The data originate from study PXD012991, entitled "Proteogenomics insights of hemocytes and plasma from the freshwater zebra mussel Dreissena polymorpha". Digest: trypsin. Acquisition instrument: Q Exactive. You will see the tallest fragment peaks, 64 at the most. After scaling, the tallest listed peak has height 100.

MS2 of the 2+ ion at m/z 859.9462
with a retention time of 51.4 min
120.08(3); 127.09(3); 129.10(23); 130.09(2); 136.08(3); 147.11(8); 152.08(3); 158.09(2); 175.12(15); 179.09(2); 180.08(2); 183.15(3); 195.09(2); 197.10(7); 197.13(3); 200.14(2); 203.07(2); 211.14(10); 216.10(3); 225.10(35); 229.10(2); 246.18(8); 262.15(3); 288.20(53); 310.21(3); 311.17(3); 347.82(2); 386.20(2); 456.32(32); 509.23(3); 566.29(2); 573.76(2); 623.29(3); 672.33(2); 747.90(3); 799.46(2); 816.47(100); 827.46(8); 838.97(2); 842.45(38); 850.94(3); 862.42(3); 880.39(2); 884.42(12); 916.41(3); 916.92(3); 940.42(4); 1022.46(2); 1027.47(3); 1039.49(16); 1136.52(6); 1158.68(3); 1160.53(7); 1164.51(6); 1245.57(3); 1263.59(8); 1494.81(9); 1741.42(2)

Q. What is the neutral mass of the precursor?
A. Evaluating 2 × (m/z − 1.00728) gives 1717.878 Da.

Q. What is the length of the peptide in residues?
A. 15 residues.

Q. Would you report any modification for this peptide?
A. No, nothing to report.

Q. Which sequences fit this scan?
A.
1) HSPSDLENHFVPLVK	firm, 99%

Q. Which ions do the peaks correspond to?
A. 147.11 = y1, 246.18 = y2, 456.32 = y4, 1494.81 = y13, 747.90 = y13(2+), 225.10 = b2, 880.39 = b8, 509.23 = b9(2+), 1164.51 = b10, 1263.59 = b11, 129.10 = y1-18, 130.09 = y1-17, 573.76 = b10-18(2+), 1245.57 = b11-18, 623.29 = b11-18(2+), 197.10 = a2, 1136.52 = a10, 850.94 = precursor-18(2+), 310.21 = int VPL, 120.08 = imm. F

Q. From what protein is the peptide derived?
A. Phosphatase PP2A regulatory subunit A/Splicing factor 3B subunit 1-like HEAT repeat domain-containing protein (DPMN_058194, A0A9D4C1Q3), residues 161 to 175.

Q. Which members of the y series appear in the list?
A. y1, y2, y4 and y13.